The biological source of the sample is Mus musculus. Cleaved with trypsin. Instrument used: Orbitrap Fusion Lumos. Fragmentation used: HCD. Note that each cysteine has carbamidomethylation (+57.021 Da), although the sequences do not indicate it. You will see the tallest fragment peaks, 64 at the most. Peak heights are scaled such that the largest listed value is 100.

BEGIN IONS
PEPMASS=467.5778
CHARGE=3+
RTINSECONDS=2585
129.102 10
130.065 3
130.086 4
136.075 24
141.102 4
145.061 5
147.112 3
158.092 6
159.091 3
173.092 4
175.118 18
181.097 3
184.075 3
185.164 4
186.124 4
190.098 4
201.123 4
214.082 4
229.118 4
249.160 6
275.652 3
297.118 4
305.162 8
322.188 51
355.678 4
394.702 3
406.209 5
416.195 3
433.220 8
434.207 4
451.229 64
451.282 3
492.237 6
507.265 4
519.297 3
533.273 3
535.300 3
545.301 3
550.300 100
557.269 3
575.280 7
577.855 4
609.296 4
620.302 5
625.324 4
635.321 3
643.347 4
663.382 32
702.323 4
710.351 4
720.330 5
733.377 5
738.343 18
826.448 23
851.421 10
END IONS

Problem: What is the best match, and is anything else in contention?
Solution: GSSTK(+114.04)YLVEFR, probability 99%

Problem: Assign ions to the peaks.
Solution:
175.118,y(1)
322.188,y(2)
451.229,y(3)
550.300,y(4)
275.652,y(4)++
663.382,y(5)
826.448,y(6)
145.061,b(2)
575.280,b(5)
738.343,b(6)
851.421,b(7)
158.092,y(1)-NH3
305.162,y(2)-NH3
433.220,y(3)-H2O
434.207,y(3)-NH3
533.273,y(4)-NH3
214.082,b(3)-H2O
557.269,b(5)-H2O
720.330,b(6)-H2O
710.351,a(6)
201.123,internal VE-CO
229.118,internal VE
406.209,internal K(+114.04)Y
519.297,internal K(+114.04)YL
136.075,immonium Y

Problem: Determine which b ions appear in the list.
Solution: b2, b5, b6 and b7.

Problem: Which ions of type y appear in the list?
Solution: y1, y2, y3, y4, y5 and y6.

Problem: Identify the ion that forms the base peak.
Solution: m/z 550.300: y(4), the last 4 residues (VEFR), charge 1+.